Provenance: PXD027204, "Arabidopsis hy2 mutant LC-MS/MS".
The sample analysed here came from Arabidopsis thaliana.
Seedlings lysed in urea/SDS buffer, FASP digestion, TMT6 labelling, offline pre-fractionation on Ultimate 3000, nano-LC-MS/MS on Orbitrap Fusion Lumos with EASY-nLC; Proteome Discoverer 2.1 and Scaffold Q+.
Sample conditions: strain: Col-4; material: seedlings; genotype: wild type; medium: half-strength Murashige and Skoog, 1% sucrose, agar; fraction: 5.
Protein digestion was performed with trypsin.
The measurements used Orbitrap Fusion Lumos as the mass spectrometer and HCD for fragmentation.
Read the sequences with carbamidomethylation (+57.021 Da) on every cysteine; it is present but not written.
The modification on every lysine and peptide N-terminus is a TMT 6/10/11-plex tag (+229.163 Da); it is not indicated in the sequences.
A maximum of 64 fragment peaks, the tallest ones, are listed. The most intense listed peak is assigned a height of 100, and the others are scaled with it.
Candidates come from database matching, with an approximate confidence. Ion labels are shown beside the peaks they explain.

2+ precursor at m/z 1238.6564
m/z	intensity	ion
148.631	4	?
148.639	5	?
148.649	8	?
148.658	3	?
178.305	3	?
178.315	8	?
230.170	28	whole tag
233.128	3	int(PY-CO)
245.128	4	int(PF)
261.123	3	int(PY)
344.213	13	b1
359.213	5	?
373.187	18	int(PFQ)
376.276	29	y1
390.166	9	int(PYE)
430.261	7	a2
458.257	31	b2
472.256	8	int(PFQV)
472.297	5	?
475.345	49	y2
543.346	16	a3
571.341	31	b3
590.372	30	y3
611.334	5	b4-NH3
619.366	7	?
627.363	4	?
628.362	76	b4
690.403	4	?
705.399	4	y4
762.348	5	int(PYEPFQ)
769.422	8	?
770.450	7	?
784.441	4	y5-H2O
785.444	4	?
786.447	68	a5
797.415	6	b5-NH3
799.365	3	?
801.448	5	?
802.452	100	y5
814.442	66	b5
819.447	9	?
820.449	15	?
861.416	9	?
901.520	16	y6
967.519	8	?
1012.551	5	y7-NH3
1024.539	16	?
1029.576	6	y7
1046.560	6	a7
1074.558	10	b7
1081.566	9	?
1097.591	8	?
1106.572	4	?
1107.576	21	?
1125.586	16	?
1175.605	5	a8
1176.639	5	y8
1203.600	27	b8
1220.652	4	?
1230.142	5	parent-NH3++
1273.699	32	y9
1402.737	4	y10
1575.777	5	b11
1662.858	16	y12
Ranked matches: {"NNLGWPYEPFQVPDDVK": "99%"}
PTMs: only the fixed ones
Precursor error: +5.7 ppm
Explained intensity: 79%
Bond coverage: 15 of 16
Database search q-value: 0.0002
Residues the ladder does not order: P6-Y7